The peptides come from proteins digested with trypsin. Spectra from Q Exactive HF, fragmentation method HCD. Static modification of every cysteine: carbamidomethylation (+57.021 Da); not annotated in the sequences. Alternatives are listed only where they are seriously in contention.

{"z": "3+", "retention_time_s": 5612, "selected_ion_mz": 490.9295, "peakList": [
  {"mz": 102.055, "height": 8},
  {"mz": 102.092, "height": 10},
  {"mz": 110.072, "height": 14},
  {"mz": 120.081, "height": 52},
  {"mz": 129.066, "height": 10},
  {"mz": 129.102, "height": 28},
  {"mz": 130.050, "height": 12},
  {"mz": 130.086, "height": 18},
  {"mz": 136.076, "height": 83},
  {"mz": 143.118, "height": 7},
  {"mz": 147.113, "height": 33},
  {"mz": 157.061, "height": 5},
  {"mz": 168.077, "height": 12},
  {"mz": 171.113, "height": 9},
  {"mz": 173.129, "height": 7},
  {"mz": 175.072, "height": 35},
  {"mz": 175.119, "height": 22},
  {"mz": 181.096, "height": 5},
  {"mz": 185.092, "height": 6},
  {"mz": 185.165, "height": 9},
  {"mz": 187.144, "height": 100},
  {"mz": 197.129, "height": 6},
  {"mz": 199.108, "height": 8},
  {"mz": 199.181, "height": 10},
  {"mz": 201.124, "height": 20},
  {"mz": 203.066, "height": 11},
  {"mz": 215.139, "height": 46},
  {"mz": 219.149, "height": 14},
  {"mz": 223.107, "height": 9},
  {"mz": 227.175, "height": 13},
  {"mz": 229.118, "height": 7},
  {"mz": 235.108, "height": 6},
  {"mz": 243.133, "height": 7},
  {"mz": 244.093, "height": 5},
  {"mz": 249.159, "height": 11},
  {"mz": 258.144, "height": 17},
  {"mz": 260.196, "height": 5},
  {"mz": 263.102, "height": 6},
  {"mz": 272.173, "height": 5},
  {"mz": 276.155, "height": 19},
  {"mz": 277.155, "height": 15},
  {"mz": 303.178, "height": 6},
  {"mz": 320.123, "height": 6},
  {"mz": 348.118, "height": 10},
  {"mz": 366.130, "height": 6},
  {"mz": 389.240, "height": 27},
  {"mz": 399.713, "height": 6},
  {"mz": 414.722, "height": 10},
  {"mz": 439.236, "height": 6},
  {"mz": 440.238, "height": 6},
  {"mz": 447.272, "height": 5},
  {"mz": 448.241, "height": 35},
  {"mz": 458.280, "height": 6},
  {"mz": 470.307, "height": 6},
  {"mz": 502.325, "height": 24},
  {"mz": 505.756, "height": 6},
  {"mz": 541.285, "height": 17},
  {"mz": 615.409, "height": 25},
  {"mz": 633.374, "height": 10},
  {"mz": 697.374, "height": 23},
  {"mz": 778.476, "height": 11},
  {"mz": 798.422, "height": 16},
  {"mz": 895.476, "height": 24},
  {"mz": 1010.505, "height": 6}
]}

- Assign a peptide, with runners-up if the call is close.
  TLVFDPTGVTHQR
Confidence: 99%

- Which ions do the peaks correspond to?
  187.144 a2
120.081 immonium F
215.139 b2
448.241 y8++
895.476 y8
697.374 y6
175.119 y1
541.285 y4
258.144 internal-TGV
798.422 y7
110.072 immonium H
197.129 b2-H2O
505.756 y9++
440.238 y3
1010.505 y9
399.713 y7++
439.236 y8-H2O++
303.178 y2

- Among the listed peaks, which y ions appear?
  y1, y2, y3, y4, y6, y7, y8 and y9.

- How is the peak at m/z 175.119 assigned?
  m/z 175.119 represents y1, namely the last residue (R), charge 1+.

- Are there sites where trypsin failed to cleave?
  None.

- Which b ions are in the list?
  b2.